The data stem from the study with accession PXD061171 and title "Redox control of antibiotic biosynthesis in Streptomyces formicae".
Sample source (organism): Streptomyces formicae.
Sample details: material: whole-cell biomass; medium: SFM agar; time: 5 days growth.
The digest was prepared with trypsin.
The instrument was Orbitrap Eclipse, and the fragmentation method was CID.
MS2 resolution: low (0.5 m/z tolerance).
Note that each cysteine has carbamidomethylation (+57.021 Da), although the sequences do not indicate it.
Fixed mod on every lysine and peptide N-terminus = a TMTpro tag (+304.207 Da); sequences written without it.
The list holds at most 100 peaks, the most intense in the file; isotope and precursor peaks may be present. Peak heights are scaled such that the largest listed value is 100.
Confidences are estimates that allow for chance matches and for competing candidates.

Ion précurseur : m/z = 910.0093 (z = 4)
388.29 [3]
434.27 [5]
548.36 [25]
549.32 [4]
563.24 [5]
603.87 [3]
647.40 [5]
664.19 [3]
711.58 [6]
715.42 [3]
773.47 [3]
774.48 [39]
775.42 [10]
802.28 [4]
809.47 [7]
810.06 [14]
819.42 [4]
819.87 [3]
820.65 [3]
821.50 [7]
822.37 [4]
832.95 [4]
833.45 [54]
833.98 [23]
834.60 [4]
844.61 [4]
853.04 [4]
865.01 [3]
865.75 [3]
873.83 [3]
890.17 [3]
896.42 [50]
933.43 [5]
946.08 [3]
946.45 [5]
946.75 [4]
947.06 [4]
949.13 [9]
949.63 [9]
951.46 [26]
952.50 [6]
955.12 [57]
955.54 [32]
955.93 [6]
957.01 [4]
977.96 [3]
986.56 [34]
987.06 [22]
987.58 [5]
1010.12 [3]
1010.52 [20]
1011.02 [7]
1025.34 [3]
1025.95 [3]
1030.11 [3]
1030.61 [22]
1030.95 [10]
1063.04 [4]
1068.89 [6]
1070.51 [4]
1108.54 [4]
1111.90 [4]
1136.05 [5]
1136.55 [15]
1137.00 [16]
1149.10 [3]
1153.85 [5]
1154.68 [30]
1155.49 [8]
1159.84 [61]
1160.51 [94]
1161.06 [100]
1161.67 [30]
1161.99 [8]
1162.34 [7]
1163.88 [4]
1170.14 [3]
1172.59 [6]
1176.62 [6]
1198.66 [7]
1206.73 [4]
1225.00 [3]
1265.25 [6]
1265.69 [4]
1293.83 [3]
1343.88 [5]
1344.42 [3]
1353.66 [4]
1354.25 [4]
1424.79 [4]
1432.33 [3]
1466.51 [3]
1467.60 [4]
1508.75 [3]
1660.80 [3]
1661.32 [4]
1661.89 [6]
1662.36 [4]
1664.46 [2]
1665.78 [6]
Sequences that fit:
1. EETGTEPQGKPEQPVQSKPEPK	0.99
Modified residues: only the fixed ones
Molecular formula: C135[13C]28H266N32[15N]8O51
Explained intensity: 34%
Bonds covered: 11 of 21
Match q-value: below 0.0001
Protein match: Putative secreted protein (KY5_1774c, A0A291Q5B0)
Location: 244-265
Organism: Streptomyces formicae
Residues the ladder does not order: E1-E2, T3-E6, P7-Q8, G9-K10, P11-E12, P14-V15, P19-E20, P21-K22
Explained peaks: y2+ 548.36 | y2+ iso1 549.32 | b2+ 563.24 | y4+ 774.48 | y4+ iso1 775.42 | b10++ 833.45 | y16+++ 896.42 | b12++ 946.45 | b6+ 951.46 | b6+ iso1 952.50 | b18+++ 955.12 | y12++ 986.56 | b13++ 1010.52 | b20+++ 1030.95 | b15++ 1108.54 | b16++ 1172.59 | b8+ 1176.62 | y5+ 1206.73 | y6+ 1293.83 | y16++ 1343.88 | b18++ 1432.33 | b10+ 1665.78